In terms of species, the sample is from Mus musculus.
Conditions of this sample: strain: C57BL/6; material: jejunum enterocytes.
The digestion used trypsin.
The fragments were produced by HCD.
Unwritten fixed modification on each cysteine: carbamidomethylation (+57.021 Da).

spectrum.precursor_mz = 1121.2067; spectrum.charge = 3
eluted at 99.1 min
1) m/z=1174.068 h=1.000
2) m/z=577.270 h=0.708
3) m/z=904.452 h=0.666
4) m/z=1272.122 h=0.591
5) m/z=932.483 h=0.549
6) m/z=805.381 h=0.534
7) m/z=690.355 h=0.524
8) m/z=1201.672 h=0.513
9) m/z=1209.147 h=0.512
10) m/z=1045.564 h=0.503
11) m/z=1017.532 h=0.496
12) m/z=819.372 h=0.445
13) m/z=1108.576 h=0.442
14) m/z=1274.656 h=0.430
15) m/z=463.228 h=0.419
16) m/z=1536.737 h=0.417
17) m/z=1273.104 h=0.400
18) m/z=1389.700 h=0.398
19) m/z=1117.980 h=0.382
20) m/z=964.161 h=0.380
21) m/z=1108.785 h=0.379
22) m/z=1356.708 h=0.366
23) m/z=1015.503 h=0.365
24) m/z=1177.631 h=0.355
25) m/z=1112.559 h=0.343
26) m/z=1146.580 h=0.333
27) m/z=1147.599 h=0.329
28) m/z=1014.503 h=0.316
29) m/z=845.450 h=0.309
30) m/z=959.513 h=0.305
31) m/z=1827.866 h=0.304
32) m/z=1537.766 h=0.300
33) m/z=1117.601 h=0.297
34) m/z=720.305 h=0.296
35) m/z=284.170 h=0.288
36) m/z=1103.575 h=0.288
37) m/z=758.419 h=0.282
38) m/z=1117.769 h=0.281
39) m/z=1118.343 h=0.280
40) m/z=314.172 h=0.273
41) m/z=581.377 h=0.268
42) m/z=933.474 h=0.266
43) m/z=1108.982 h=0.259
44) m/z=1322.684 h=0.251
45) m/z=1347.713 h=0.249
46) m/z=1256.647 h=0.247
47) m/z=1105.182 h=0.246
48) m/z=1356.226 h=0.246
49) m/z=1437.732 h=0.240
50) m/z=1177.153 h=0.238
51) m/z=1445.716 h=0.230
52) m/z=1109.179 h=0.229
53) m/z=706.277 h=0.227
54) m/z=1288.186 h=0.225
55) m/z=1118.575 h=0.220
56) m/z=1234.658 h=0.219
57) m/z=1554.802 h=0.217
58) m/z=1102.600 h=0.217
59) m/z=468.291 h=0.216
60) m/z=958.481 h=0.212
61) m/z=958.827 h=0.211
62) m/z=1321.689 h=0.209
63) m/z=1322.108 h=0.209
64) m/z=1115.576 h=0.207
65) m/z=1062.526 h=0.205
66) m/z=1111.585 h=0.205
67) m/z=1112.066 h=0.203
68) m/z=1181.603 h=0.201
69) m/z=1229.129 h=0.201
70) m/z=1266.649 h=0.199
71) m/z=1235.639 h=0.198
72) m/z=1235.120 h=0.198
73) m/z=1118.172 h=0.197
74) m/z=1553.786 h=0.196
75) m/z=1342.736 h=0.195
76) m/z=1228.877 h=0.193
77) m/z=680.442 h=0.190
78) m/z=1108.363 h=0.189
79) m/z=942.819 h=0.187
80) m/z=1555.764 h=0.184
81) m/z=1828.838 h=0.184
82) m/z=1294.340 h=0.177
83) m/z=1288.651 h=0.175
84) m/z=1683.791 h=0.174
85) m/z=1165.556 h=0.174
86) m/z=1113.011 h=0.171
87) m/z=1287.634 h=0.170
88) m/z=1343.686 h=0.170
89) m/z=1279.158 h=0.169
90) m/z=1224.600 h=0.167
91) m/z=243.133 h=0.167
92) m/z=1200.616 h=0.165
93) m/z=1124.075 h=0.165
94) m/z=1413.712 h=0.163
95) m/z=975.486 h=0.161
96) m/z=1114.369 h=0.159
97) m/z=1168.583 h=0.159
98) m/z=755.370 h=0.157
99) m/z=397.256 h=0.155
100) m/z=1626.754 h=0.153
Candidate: IEAMQM(ox)VPVPSSTFGSFFDGDCYVVLAIHK - 0.75 / IEAM(ox)QMVPVPSSTFGSFFDGDCYVVLAIHK - 0.25
From protein: Villin-1 (Vil1, Q62468)
Protein positions: 24-53
Protein's organism: Mus musculus
Ions assigned, taking the likeliest candidate: 284.170 is y_2, 397.256 is y_3, 468.291 is y_4, 581.377 is y_5, 680.442 is y_6, 1102.600 is y_9, 1274.656 is y_11, 1389.700 is y_12, 1536.737 is y_13, 1683.791 is y_14, 1827.866 is y_16, 1174.068 is y_21++, 1272.122 is y_23++, 243.133 is b_2, 314.172 is b_3, 720.305 is b_6, 819.372 is b_7, 1015.503 is b_9, 1112.559 is b_10, 1200.616 is y_10-NH3, 1256.647 is y_11-H2O, 1165.556 is y_21-NH3++, 755.370 is b_7-CH4SO